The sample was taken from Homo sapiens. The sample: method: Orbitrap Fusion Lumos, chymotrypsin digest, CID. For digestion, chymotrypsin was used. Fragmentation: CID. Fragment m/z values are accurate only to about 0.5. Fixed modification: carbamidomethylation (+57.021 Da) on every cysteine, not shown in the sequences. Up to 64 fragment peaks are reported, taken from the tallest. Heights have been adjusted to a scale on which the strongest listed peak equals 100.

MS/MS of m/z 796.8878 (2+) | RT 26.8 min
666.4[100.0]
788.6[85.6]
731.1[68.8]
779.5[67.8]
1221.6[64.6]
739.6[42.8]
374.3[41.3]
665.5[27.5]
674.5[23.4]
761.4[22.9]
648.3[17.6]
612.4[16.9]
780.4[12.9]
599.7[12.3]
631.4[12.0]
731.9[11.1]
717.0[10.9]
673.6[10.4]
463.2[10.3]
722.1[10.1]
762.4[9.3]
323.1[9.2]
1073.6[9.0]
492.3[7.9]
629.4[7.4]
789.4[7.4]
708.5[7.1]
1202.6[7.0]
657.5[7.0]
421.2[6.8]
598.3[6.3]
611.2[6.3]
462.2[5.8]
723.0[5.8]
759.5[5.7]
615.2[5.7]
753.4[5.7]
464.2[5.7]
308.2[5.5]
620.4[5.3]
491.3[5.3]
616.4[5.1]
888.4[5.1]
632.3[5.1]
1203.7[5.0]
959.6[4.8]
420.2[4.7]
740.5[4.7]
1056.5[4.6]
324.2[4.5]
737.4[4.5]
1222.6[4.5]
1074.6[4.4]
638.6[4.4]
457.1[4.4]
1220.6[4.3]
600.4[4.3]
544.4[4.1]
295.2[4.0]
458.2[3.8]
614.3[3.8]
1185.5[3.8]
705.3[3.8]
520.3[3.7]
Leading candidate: DFKENAEQSRAAIN 99%
Formula: C66H105N21O25
Theoretical neutral mass: 1591.7590 Da
Share of listed intensity explained: 29%
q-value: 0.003
Protein: Antithrombin-III (SERPINC1, P01008)
Observed mass: 1591.761 Da
Specificity: one end was not made by the enzyme
Peak assignments:
374.3: b3-17
492.3: a4
520.3: b4
544.4: y5
614.3: y6-17
631.4: y6
632.3: y6 13C
674.5: b12(2+)
705.3: b6
731.1: b13(2+)
739.6: y13(2+)
759.5: y7
888.4: y8
959.6: y9
1056.5: y10-17
1073.6: y10
1074.6: y10 13C
1185.5: y11-17
1202.6: y11
1203.7: y11 13C